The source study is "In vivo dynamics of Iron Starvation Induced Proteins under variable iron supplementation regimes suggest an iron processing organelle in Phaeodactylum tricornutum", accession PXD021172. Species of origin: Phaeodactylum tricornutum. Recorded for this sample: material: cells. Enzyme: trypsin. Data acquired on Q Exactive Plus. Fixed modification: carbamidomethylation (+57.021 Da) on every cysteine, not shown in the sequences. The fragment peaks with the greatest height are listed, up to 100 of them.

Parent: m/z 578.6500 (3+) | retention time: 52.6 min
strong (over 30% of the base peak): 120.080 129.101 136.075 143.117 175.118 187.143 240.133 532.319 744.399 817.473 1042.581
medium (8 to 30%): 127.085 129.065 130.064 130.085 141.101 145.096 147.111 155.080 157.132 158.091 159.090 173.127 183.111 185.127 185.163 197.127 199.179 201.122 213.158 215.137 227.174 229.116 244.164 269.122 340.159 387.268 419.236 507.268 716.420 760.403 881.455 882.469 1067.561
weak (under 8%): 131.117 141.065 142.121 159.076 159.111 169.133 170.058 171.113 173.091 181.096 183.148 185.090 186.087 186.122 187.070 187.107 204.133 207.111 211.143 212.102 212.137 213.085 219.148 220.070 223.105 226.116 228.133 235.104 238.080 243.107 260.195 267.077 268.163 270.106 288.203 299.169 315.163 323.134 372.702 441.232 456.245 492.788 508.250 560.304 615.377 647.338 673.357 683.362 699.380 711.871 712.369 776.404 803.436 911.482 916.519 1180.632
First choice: TIPGNALSVHPDLPFR
Assignment confidence: 99%
PTMs: none; Theoretical neutral mass: 1732.9261 Da; Mass error: +1.2 ppm; Share of listed intensity explained: 40%; Cleavages seen: 11 of 15; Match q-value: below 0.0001; Protein match: Calmodulin (PHATRDRAFT_30394, B7GAU1); Residues the ladder does not order: T1-I2, N5-A6, S8-V9, P14-F15
Annotated peaks:
ion	m/z
immonium F	120.080
y1-17	158.091
y1	175.118
a2	187.143
b2-18	197.127
b2	215.137
internal GNA	243.107
internal IPG	268.163
internal PGN	269.122
internal NAL	299.169
internal PGNA	340.159
y6^2	372.702
y3	419.236
y7^2	441.232
y14^3	507.268
y4	532.319
y5	647.338
y12^2	683.362
y13^2	711.871
y13^2 M+1	712.369
y6	744.399
y14^2	760.403
y7	881.455
y9	1067.561
y10	1180.632